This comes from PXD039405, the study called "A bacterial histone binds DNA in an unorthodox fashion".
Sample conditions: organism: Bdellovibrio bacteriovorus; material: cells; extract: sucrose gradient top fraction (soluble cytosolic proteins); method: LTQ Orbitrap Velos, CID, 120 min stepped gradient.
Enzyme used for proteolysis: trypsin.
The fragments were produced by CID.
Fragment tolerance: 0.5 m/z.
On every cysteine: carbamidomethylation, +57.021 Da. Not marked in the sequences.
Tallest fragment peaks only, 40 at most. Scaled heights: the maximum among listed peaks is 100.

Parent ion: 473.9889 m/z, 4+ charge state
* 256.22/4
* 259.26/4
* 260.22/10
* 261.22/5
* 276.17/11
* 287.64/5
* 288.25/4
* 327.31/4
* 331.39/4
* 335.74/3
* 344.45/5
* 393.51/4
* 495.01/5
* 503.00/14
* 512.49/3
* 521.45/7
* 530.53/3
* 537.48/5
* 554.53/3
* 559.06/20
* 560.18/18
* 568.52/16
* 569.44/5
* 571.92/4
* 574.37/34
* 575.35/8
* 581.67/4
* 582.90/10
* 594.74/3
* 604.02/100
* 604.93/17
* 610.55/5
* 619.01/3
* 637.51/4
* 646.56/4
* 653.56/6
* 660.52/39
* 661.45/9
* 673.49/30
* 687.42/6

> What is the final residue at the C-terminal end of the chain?
Lysine, symbol K.

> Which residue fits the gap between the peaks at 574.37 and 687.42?
The gap comes to 113.05. The residue that fits is leucine or isoleucine (L/I), residue mass 113.08.

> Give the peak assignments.
604.02 [b11^2], 660.52 [b12^2], 574.37 [y5], 559.06 [y15^3 or b10-H2O^2], 568.52 [b10^2], 503.00 [y9^2 or b9^2], 582.90 [y16^3], 575.35 [y5 13C], 687.42 [y6]

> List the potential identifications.
FALPDHAHDMAIVDVNK
Certainty: almost certain
Also possible: none

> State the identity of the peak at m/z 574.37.
The peak at m/z 574.37 is y5: the last 5 residues (VDVNK), charge 1+.

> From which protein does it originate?
Rhs family protein (rhs, Q6MQX4, Bdellovibrio bacteriovorus), residues 144 to 160.